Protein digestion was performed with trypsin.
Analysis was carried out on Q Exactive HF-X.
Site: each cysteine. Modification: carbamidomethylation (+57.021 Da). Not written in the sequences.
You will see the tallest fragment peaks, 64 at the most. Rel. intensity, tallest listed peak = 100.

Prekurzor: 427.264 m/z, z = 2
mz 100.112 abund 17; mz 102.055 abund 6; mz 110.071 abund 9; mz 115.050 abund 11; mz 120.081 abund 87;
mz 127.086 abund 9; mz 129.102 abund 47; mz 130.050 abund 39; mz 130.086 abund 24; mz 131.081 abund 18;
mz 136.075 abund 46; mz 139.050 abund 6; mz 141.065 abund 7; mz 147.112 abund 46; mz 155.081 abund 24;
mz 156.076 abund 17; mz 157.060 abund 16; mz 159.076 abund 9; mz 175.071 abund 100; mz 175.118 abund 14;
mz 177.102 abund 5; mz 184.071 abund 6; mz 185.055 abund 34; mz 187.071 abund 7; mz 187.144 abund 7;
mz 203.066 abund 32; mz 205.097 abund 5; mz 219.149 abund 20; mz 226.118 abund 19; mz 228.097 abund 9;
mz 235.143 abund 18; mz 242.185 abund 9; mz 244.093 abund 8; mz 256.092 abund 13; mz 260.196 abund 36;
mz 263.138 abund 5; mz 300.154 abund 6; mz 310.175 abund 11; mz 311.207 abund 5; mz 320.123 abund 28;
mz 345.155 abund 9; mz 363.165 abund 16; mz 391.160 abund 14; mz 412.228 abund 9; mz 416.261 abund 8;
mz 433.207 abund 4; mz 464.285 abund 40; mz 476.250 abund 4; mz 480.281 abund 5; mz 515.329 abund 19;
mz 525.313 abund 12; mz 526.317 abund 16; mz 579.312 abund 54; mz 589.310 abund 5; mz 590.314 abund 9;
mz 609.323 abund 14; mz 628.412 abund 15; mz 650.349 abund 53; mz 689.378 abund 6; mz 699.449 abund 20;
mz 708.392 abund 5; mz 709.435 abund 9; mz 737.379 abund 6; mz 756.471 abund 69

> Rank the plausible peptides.
PGALVQLR
Est. probability: 0.99

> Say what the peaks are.
a2: 127.086
b2: 155.081
y1: 175.118
b3: 226.118
y3: 416.261
y4: 515.329
y5: 628.412
y6: 699.449
y7: 756.471

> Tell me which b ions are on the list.
b2 and b3.